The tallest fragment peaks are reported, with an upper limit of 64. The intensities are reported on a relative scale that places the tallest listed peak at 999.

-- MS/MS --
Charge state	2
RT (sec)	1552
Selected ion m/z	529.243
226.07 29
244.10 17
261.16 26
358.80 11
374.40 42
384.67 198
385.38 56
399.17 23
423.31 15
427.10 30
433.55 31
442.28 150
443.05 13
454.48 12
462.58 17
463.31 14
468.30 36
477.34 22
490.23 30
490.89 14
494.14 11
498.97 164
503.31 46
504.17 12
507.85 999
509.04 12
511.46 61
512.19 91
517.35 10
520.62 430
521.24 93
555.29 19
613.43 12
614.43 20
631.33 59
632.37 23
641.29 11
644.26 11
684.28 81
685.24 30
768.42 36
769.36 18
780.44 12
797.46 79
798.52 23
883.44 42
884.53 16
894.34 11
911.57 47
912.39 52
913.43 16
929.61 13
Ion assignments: 261.16 is y2, 374.40 is y3, 503.31 is y4, 631.33 is y5, 768.42 is y6, 384.67 is y6 2+, 442.28 is y7 2+, 427.10 is b3, 684.28 is b5, 797.46 is b6, 614.43 is y5-NH3, 399.17 is a3, 520.62 is parent-H2O 2+, 504.17 is y4 M+1, 632.37 is y5 M+1, 685.24 is b5 M+1, 798.52 is b6 M+1
Leading candidate: (+43.01)-MDHQELNK
Posterior probability: 90%
Not ruled out: nothing close
Modifications: carbamylation on the N-terminus; Chemical formula: C42H68N14O16S; Theoretical neutral mass: 1056.4658 Da; Cleavages seen: 6 of 7; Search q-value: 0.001; From protein: Uncharacterized protein (BAE27_01000, A0A1E7YRZ1); Location: 1-8; Neutral mass: 1056.471 Da; Order taken from the database: N7-K8

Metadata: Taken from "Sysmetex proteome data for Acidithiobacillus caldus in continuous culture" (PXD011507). Biological source: Acidithiobacillus caldus. Conditions of this sample: strain: DSM 8584; genome: GCF_000175575.2; setting: axenic continuous culture, 38 °C; medium: Mackintosh basal salt medium with 5 mM potassium tetrathionate, pH 2.0. Peptides were generated by digestion with trypsin. Note that the data were acquired on LTQ Orbitrap Elite with CID fragmentation. The fragment scans are low resolution (about ±0.5 m/z).